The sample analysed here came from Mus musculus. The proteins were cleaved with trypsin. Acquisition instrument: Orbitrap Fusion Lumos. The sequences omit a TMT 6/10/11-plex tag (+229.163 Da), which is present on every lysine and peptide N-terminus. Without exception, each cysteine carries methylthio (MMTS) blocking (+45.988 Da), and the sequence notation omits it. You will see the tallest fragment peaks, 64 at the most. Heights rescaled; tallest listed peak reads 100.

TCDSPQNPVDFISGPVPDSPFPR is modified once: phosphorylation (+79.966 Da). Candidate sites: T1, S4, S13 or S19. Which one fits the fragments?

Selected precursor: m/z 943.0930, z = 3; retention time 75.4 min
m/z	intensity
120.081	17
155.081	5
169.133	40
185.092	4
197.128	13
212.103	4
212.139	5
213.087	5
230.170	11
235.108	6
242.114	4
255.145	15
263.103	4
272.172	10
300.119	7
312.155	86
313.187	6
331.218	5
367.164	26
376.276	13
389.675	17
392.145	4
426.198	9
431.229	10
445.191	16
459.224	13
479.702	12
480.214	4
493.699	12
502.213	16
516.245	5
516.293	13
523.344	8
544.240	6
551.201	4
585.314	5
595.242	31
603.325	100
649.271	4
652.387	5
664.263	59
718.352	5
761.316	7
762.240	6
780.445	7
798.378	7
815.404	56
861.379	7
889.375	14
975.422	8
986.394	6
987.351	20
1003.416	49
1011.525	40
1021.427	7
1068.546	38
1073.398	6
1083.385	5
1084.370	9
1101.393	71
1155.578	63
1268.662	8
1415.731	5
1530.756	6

The ion evidence from b1 at 331.218, b2 at 480.214 and b3 at 595.242 matches a modified S4 and not a modification on T1. On the basis of b6 at 987.351, b7 at 1101.393 and y11 at 1155.578, the site that fits is S4, not S13. Take y5 at 603.325, b7 at 1101.393 and y11 at 1155.578: this evidence fits S4 and not S19. Result: site S4, TCDS[+79.9663]PQNPVDFISGPVPDSPFPR.

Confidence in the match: 0.99
What each peak is:
y5: 603.325
PVD internal: 312.155
b7: 1101.393
y11: 1155.578
b4-H3PO4: 664.263
y7: 815.404
b7-H3PO4: 1003.416
PV-CO internal: 169.133
y9: 1011.525
y10: 1068.546
b3: 595.242
b6: 987.351
imm F: 120.081
y2-NH3: 255.145
b6-H3PO4: 889.375
y4: 516.293
PVDF internal: 459.224
PV internal: 197.128
tag ion: 230.170
y2: 272.172
NPVD internal: 426.198
b7-NH3: 1084.370
y12: 1268.662
PDS internal: 300.119
b5-H3PO4: 761.316
y7-NH3: 798.378
a7: 1073.398
b4: 762.240
DF-CO internal: 235.108
PDSPF internal: 544.240
y14: 1530.756
b7-H2O: 1083.385
y5-H2O: 585.314
PD internal: 213.087
b1: 331.218
GP internal: 155.081
y13: 1415.731
y6: 718.352
NP internal: 212.103
SP internal: 185.092
DF internal: 263.103
b2: 480.214
SGP internal: 242.114